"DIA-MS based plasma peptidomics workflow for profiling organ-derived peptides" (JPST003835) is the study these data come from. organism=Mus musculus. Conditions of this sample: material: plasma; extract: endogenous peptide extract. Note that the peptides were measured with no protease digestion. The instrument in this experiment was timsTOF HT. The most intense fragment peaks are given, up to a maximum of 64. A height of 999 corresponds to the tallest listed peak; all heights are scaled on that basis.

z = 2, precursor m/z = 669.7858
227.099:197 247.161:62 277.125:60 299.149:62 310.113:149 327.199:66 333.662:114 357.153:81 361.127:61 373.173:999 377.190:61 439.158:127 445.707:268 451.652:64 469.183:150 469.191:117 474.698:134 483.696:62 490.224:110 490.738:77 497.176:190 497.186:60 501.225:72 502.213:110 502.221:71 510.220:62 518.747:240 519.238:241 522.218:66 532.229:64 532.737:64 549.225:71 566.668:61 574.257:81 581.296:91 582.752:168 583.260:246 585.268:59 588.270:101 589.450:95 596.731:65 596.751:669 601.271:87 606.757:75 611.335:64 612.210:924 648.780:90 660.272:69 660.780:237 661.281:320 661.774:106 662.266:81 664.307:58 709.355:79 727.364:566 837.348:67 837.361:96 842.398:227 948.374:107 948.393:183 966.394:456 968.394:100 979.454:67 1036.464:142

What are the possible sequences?
  (+42.01)-MEGHDPKEPEQ: secure

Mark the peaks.
m/z 310.113: internal GHD
m/z 373.173: y3
m/z 439.158: internal EGHD
m/z 469.191: a4
m/z 474.698: b8-H2O(2+)
m/z 483.696: b8(2+)
m/z 490.224: y8(2+)
m/z 497.186: b4
m/z 502.213: y4
m/z 510.220: y9-NH3(2+)
m/z 518.747: y9(2+)
m/z 532.229: b9(2+)
m/z 574.257: y10-H2O(2+)
m/z 581.296: internal PKEPE
m/z 583.260: y10(2+)
m/z 596.751: b10(2+)
m/z 612.210: b5
m/z 660.780: precursor-H2O(2+)
m/z 661.281: precursor-NH3(2+)
m/z 709.355: y6-H2O
m/z 727.364: y6
m/z 837.361: b7
m/z 842.398: y7
m/z 948.393: b8-H2O
m/z 966.394: b8
m/z 979.454: y8
m/z 1036.464: y9

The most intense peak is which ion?
Peak m/z 373.173 -> y3: the last 3 residues (PEQ), charge 1+.